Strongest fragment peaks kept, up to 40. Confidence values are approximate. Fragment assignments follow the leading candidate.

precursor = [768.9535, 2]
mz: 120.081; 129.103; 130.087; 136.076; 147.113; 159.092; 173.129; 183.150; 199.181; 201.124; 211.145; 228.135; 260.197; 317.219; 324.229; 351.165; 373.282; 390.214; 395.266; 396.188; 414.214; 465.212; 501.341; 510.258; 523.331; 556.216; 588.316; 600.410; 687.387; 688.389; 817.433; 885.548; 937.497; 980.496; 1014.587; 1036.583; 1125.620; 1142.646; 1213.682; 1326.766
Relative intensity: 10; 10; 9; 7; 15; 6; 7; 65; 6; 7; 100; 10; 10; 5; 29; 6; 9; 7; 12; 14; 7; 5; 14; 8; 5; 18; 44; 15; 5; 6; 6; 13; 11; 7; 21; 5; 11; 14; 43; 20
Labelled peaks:
y1 +K 147.113
y2 +I 260.197
y3 +L 373.282
y4 +Q 501.341
y5 +V 600.410
y8 +DGI 885.548
y9 +E 1014.587
y10 +Q 1142.646
y11 +A 1213.682
y12 +I 1326.766
b2 +PL 211.145
b3 +I 324.229
b4 +A 395.266
b5 +Q 523.331
b9 937.497
y1-H2O 129.103
y1-NH3 130.087
y10-NH3 1125.620
a2 183.150
internal VQ 228.135
First choice: PLIAQEDGIVQLIK
P(correct): 99%
Calculated mass: 1535.8923 Da | Explained intensity: 70% | Source protein: Biotin carboxylase (SMACR_09567, A0A8S8ZG96) | Protein's organism: Sordaria macrospora | Precursor neutral mass: 1535.892 Da | Residues whose order the peaks leave open: P1-L2, D7-I9

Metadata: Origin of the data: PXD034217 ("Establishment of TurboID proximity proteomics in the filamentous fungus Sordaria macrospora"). Biological source: Sordaria macrospora. Recorded for this sample: material: mycelium; medium: Sordaria Westergaard's medium with 50 nM biotin and 40 mg/L arginine; time: 4 days growth; treatment: biotin boost 10 µM, 30 min; extract: biotin affinity purification (Strep-Tactin). Digestion: trypsin. The data come from Q Exactive HF. Multiply charged fragments may be listed at their singly charged m/z, since the data were charge-deconvoluted.